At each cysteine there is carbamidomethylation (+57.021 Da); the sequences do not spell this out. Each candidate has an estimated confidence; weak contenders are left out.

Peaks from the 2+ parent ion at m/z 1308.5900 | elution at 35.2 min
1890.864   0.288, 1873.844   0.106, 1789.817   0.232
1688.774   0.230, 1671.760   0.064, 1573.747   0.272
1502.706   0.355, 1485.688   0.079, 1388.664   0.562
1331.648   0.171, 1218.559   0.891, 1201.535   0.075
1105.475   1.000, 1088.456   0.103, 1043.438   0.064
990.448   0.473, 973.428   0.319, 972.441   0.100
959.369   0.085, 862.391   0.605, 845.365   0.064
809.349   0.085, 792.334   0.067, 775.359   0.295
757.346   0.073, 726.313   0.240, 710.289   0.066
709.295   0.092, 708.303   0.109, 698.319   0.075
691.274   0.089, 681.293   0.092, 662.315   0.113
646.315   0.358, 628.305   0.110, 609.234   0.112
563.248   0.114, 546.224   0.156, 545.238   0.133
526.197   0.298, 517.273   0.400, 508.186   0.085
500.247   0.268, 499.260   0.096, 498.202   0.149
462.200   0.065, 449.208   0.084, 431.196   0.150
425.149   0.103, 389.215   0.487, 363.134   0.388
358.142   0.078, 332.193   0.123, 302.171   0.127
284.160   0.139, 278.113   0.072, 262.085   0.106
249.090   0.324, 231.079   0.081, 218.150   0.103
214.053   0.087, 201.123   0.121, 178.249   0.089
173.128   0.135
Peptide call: TVTM(ox)NYTTDANGIIDQSEEQGNAK
ID confidence: 0.99
Modifications: oxidation on M4 | Calculated monoisotopic mass: 2615.1657 Da | Error: -0.1 ppm | Explained intensity: 91% | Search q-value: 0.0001 | Neutral mass: 2615.165 Da | Residues the ladder does not order: T1-V2, A23-K24
Explained peaks:
173.128 a2
201.123 b2
218.150 y2
231.079 int(TM(ox)-H2O)
249.090 int(TM(ox))
262.085 int(M(ox)N)
278.113 int(NY)
284.160 b3-H2O
302.171 b3
332.193 y3
363.134 int(TM(ox)N)
389.215 y4
425.149 int(M(ox)NY)
431.196 b4-H2O
449.208 b4
462.200 int(VTM(ox)N)
500.247 y5-NH3
517.273 y5
526.197 int(TM(ox)NY)
545.238 b5-H2O
546.224 b5-NH3
563.248 b5
628.305 y6-H2O
646.315 y6
662.315 b6-CH4SO
698.319 a6
708.303 b6-H2O
726.313 b6
757.346 y7-H2O
775.359 y7
809.349 b7-H2O
845.365 y8-NH3
862.391 y8
972.441 y9-H2O
973.428 y9-NH3
990.448 y9
1043.438 b9
1088.456 y10-NH3
1105.475 y10
1201.535 y11-NH3
1218.559 y11
1331.648 y12
1388.664 y13
1485.688 y14-NH3
1502.706 y14
1573.747 y15
1671.760 y16-NH3
1688.774 y16
1789.817 y17
1873.844 y18-NH3
1890.864 y18

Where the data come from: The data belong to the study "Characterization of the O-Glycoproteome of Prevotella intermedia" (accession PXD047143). The material is from Prevotella intermedia ATCC 25611 = DSM 20706. Recorded for this sample: strain: ATCC 25611. The peptides result from digestion with trypsin. Acquisition was done on Orbitrap Fusion Lumos.